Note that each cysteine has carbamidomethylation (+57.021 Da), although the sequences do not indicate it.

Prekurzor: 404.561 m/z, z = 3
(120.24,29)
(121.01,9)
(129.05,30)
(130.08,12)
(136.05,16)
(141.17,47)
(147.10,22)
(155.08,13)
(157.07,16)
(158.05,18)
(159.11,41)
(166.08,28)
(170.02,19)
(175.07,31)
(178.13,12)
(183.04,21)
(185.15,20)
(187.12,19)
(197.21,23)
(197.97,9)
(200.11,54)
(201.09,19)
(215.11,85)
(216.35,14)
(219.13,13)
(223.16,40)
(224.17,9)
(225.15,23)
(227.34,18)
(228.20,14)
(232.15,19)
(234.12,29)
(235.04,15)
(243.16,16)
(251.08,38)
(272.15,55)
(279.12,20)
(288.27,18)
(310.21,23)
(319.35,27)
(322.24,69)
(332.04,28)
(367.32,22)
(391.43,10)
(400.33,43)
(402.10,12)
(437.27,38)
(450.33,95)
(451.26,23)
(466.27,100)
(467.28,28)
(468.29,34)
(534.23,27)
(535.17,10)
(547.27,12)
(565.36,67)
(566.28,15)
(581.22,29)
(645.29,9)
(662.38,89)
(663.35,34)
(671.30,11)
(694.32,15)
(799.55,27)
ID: IWIHPDFRK, probability 99%
PTMs: none
Observed mass: 1210.661 Da
Fragment annotation: {"147.10": "y1", "450.33": "y3", "565.36": "y4", "662.38": "y5", "332.04": "y5²⁺", "799.55": "y6", "400.33": "y6²⁺", "272.15": "a2", "120.24": "imm F", "159.11": "imm W", "451.26": "y3 M+1", "566.28": "y4 M+1", "663.35": "y5 M+1"}

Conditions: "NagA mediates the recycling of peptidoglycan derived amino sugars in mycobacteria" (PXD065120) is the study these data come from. Taxonomy: Mycolicibacterium smegmatis. Sample details: material: whole cells; medium: Middlebrook 7H9; time: mid-exponential phase (OD600 0.8); genotype: nagA deletion mutant. The peptides come from proteins digested with trypsin. Instrument: Orbitrap Fusion. Fragment m/z values are accurate only to about 0.5.